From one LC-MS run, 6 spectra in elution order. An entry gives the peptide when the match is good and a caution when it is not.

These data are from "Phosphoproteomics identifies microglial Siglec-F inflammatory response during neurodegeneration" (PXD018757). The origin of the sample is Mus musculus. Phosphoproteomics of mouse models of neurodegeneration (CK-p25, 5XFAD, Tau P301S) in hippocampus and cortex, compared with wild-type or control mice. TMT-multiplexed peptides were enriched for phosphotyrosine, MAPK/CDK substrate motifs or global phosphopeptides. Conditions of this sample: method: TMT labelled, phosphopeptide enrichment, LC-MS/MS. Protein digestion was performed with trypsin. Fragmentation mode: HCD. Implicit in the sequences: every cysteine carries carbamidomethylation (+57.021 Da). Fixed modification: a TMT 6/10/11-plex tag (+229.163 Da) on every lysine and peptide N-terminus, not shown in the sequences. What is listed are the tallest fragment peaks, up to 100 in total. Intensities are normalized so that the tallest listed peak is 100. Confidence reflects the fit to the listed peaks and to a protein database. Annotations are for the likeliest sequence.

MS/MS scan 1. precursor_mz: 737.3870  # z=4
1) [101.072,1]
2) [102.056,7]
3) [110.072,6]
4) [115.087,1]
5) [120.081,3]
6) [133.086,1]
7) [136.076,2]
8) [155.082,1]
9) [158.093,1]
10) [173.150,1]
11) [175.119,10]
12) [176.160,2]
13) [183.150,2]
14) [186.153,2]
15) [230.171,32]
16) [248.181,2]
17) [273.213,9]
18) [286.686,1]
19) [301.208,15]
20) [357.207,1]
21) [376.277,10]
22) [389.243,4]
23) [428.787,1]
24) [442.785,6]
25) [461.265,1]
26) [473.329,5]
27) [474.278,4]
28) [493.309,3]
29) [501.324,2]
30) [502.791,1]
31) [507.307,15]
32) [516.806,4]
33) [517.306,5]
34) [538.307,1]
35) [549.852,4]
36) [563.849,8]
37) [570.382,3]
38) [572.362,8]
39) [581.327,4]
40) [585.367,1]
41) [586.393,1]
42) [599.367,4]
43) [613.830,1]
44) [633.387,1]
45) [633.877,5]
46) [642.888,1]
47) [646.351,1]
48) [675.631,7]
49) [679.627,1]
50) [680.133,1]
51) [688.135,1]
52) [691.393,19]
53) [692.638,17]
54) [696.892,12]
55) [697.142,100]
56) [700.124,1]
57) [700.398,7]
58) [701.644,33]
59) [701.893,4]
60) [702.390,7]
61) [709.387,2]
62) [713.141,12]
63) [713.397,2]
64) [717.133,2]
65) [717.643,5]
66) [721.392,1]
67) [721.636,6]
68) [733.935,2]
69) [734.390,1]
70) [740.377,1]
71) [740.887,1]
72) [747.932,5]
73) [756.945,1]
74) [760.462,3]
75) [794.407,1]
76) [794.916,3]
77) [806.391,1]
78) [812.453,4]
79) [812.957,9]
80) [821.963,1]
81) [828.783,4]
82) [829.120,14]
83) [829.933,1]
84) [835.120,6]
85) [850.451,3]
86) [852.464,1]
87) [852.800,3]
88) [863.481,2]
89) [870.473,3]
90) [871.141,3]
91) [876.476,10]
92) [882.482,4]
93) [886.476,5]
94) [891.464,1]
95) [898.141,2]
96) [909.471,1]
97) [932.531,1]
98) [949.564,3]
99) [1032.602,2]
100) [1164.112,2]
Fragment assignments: y1 +R = 175.119, y5²⁺ = 389.243, y7 +AT = 949.564, y11²⁺ = 734.390, b1 +A = 301.208, b4²⁺ +PKE = 442.785, b5²⁺ +E = 507.307, b6²⁺ +L = 563.849, b7²⁺ +A = 599.367, b9²⁺ +S[+79.9663]D = 740.377, y1-NH3 = 158.093, y3-NH3 = 586.393, y7-NH3 = 932.531, y8-CH4SO = 1032.602, y11-CH4SO²⁺ = 702.390, b8-H3PO4²⁺ = 633.877, b9-H3PO4²⁺ = 691.393, b10-H3PO4²⁺ = 747.932, b11-H3PO4²⁺ = 812.453, a1 = 273.213, E immonium = 102.056, cleaved tag = 230.171
Ranked matches: {"APKEELAS[+79.9663]DLEEM[+15.9949]ATSSAKR": "99%"}

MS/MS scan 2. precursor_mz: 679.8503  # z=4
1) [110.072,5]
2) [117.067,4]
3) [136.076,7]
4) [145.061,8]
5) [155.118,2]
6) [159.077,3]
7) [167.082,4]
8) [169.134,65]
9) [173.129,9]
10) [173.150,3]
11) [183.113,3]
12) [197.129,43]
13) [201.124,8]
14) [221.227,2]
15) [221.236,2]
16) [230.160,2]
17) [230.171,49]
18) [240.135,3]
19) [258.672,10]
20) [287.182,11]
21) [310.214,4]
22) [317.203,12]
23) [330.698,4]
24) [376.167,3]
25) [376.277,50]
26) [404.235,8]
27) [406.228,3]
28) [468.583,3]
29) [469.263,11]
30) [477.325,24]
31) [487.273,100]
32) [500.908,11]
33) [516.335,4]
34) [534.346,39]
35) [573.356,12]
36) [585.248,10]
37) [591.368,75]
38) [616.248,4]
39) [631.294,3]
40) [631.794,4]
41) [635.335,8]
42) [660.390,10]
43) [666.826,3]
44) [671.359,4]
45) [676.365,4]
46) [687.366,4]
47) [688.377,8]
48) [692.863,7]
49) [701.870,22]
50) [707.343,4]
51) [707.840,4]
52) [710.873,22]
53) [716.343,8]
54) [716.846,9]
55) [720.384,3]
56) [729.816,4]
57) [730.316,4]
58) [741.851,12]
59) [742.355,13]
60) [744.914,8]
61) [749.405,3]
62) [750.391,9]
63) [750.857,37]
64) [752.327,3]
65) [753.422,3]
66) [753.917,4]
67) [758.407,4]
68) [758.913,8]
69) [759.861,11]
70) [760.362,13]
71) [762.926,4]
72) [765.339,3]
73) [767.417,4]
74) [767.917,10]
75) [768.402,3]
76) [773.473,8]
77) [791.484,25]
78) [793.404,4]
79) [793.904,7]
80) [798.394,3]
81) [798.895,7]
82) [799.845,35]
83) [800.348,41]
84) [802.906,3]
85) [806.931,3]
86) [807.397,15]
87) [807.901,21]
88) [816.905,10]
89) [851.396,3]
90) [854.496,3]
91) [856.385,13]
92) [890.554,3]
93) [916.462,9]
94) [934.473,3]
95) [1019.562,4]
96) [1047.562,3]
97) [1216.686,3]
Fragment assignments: y1 +K = 376.277, y2 +T = 477.325, y3 +G = 534.346, y4 +G = 591.368, y6 +LS = 791.484, y7 +V = 890.554, b1 +S = 317.203, b2 +S = 404.235, b3 +T[+79.9663] = 585.248, b8²⁺ = 616.248, b10²⁺ +QV = 729.816, b11²⁺ +A = 765.339, y2-H2O²⁺ = 230.160, y3-H2O = 516.335, y3-H2O²⁺ = 258.672, y4-H2O = 573.356, y4-H2O²⁺ = 287.182, y5-H2O = 660.390, y5-H2O²⁺ = 330.698, y6-H2O = 773.473, b3-H3PO4 = 487.273, b9-H3PO4²⁺ = 631.294, b11-H3PO4²⁺ = 716.343, b12-H3PO4²⁺ = 759.861, b12-H2O²⁺ = 799.845, b13-H2O²⁺ = 856.385, SG-CO internal = 117.067, SG internal = 145.061, AS internal = 159.077, PV-CO internal = 169.134, SI-CO internal = 173.129, SI-H2O internal = 183.113, PV internal = 197.129, SI internal = 201.124, IPV internal = 310.214, cleaved tag = 230.171, b9-H3PO4²⁺ 13C = 631.794, b11-H3PO4²⁺ 13C = 716.846, b10²⁺ 13C = 730.316, b12-H3PO4²⁺ 13C = 760.362, b12-H2O²⁺ 13C = 800.348
Ranked matches: {"SST[+79.9663]PS[+79.9663]PERQVASIPVLSGGTK": "95%"}

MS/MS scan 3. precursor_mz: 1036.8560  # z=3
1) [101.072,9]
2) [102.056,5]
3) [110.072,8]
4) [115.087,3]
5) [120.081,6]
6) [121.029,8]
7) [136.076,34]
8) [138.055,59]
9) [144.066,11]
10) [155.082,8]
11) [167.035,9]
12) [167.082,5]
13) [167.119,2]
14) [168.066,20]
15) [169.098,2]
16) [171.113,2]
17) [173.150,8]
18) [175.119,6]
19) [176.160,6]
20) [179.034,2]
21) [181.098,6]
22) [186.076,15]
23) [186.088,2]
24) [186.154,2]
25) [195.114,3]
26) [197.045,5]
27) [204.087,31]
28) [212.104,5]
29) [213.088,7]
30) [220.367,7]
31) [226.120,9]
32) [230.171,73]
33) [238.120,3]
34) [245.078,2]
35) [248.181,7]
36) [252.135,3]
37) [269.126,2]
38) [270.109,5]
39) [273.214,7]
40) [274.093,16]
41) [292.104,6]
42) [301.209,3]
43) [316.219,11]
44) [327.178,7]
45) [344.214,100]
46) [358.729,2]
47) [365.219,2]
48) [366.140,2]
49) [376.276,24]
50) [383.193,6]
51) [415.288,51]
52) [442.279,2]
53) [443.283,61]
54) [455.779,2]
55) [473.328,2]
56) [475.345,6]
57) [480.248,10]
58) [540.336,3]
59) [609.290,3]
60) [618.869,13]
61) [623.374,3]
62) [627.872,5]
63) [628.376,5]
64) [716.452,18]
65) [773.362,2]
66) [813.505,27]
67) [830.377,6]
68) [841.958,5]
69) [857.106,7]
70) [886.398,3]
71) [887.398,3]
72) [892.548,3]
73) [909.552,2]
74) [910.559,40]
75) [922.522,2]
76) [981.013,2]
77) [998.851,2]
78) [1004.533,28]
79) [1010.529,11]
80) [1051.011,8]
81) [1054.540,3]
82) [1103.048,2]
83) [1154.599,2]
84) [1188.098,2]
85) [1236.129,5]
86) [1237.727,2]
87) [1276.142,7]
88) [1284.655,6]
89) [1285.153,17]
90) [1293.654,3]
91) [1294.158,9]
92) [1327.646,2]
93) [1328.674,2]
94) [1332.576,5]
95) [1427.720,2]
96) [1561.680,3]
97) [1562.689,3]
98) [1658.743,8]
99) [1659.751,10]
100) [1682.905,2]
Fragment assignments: y1 +K = 376.276, y2 +V = 475.345, y5 +PGS = 716.452, y5²⁺ = 358.729, y6 +P = 813.505, y7 +P = 910.559, y7²⁺ = 455.779, b1 +N = 344.214, b2 +V = 443.283, b3 +P = 540.336, b7 = 922.522, b10 +EYN = 1328.674, y7-H2O = 892.548, y10-H3PO4²⁺ = 618.869, y14-H3PO4 = 1682.905, y14-H3PO4²⁺ = 841.958, y21-H3PO4²⁺ = 1236.129, y22-H3PO4²⁺ = 1284.655, b17-H3PO4²⁺ = 1051.011, a1 = 316.219, a2 = 415.288, PG internal = 155.082, PP-CO internal = 167.119, GL internal = 171.113, PP internal = 195.114, NP internal = 212.104, DE internal = 245.078, PPG internal = 252.135, PPGL internal = 365.219, PGLD internal = 383.193, PPGLD internal = 480.248, PPGLDE internal = 609.290, E immonium = 102.056, F immonium = 120.081, Y immonium = 136.076, cleaved tag = 230.171, y22-H3PO4²⁺ 13C = 1285.153
Ranked matches: {"NVPPGLDEYNPFSDSRT[+79.9663]PPPGSVK": "60%", "NVPPGLDEYNPFSDS[+79.9663]RTPPPGSVK": "15%", "NVPPGLDEYNPFS[+79.9663]DSRTPPPGSVK": "15%"}
The site of the modification is ambiguous.

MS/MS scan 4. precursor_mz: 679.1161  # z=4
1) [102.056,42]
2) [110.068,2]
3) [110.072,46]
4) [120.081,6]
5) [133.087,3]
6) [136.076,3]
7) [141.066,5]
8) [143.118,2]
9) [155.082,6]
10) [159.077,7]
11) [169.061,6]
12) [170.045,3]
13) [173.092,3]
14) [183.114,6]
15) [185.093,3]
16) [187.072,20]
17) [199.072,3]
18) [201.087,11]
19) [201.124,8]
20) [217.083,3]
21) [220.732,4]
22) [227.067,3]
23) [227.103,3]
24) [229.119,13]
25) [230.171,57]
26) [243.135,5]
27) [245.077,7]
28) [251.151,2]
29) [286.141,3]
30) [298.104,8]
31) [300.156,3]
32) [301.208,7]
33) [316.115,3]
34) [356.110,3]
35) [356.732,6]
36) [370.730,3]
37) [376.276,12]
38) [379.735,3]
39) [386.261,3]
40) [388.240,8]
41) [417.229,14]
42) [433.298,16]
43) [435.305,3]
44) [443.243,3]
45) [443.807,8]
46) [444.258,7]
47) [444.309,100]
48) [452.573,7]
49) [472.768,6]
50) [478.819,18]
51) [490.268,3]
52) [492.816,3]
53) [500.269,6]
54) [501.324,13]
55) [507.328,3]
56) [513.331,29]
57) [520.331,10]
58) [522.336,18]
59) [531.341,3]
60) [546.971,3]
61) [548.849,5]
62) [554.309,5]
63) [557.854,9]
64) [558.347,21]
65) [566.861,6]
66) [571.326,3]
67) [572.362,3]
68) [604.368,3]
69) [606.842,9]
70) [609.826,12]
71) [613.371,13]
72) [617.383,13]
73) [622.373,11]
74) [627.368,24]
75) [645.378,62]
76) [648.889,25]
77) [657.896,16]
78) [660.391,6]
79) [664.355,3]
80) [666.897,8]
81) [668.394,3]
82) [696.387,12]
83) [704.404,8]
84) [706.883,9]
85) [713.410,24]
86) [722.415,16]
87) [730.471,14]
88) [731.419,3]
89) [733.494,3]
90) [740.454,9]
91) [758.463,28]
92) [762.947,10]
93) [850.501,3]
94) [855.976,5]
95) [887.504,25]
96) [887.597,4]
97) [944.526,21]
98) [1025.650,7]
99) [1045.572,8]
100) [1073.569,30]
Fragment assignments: y1 +K = 376.276, y2 +G = 433.298, y4²⁺ +PK = 444.309, y6²⁺ +SS[+79.9663] = 571.326, y7²⁺ +A = 606.842, y9²⁺ +AE = 706.883, b1 +A = 301.208, b2 +S = 388.240, b3 +L = 501.324, b4 +G = 558.347, b5 +S = 645.378, b6 +L = 758.463, b7 +E = 887.504, b8 +G = 944.526, b9 +E = 1073.569, y5-H3PO4²⁺ = 478.819, y6-H3PO4²⁺ = 522.336, y7-H3PO4²⁺ = 557.854, y8-H3PO4²⁺ = 622.373, y9-H3PO4²⁺ = 657.896, y10-H3PO4²⁺ = 722.415, b5-H2O = 627.368, b6-H2O = 740.454, a5 = 617.383, a6 = 730.471, a9 = 1045.572, AS-H2O internal = 141.066, AS internal = 159.077, EG-H2O internal = 169.061, EA-CO internal = 173.092, SL-H2O internal = 183.114, EG internal = 187.072, EA internal = 201.087, SL internal = 201.124, EV internal = 229.119, LE internal = 243.135, GEV internal = 286.141, EGE-H2O internal = 298.104, LEG internal = 300.156, EGE internal = 316.115, E immonium = 102.056, cleaved tag = 230.171
Ranked matches: {"ASLGSLEGEVEAEASS[+79.9663]PKGK": "98%"}

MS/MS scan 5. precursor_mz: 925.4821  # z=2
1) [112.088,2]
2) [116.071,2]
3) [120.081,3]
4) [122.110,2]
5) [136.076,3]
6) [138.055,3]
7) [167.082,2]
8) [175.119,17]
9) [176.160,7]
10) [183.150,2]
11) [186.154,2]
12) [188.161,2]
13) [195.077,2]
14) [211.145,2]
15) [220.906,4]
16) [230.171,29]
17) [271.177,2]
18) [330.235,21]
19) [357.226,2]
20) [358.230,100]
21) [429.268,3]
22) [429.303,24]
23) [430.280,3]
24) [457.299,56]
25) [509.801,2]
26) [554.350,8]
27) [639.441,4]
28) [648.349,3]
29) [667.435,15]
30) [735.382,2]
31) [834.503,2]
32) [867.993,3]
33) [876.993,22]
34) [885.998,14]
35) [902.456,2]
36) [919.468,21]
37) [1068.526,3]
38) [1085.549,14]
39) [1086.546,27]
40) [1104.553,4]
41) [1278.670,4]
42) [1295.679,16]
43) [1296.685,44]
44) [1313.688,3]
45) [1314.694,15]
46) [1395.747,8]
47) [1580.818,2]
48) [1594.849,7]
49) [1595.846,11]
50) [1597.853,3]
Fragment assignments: y1 +R = 175.119, y4 +AAL = 430.280, y6 +MS = 648.349, y7 +S = 735.382, y9 +PS = 919.468, b1 +Q = 358.230, b2 +V = 457.299, b3 +P = 554.350, b4 +L = 667.435, y2-NH3 = 271.177, y11-H3PO4 = 1085.549, y13-H3PO4 = 1295.679, a1 = 330.235, a2 = 429.303, a4 = 639.441, PL-CO internal = 183.150, PL internal = 211.145, R-NH3 immonium = 112.088, cleaved tag = 230.171
Ranked matches: {"QVPLPS[+79.9663]PSSMSAALR": "99%"}

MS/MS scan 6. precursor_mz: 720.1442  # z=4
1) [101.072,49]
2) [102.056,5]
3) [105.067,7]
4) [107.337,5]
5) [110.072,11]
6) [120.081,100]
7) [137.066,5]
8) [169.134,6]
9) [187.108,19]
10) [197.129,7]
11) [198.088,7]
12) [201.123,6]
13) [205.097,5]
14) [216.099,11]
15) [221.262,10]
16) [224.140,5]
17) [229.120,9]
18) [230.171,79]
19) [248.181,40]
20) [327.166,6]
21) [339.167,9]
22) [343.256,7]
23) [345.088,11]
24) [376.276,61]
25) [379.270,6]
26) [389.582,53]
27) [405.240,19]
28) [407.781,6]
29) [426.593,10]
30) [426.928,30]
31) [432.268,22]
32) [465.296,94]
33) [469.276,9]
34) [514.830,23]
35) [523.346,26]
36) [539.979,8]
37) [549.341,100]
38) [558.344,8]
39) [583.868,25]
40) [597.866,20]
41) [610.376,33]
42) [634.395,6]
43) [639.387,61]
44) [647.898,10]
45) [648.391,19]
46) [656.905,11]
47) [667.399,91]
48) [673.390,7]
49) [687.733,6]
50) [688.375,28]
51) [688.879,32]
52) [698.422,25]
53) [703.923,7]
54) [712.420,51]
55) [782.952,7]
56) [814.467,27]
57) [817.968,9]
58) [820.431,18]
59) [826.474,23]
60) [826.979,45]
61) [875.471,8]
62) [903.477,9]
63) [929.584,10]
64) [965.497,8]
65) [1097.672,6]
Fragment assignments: y1 +K = 376.276, y2 +F = 523.346, y3 +S = 610.376, y4 +G = 667.399, y5 +F = 814.467, b3²⁺ +KLG = 379.270, b4²⁺ +G = 407.781, b5 +D = 929.584, b5²⁺ = 465.296, b6²⁺ +V = 514.830, b12²⁺ = 875.471, b7-H3PO4 = 1097.672, b7-H3PO4²⁺ = 549.341, b8-H3PO4²⁺ = 597.866, b9-H3PO4²⁺ = 648.391, b9-H2O²⁺ = 688.375, b10-H3PO4²⁺ = 712.420, b12-H3PO4²⁺ = 826.474, VS internal = 187.108, SQ-H2O internal = 198.088, ID-CO internal = 201.123, FG internal = 205.097, SQ internal = 216.099, ID internal = 229.120, PTQ internal = 327.166, Q immonium = 101.072, F immonium = 120.081, cleaved tag = 230.171, b9-H2O²⁺ 13C = 688.879, b12-H3PO4²⁺ 13C = 826.979
Ranked matches: {"KLGGDVS[+79.9663]PTQIDVSQFGSFK": "99%"}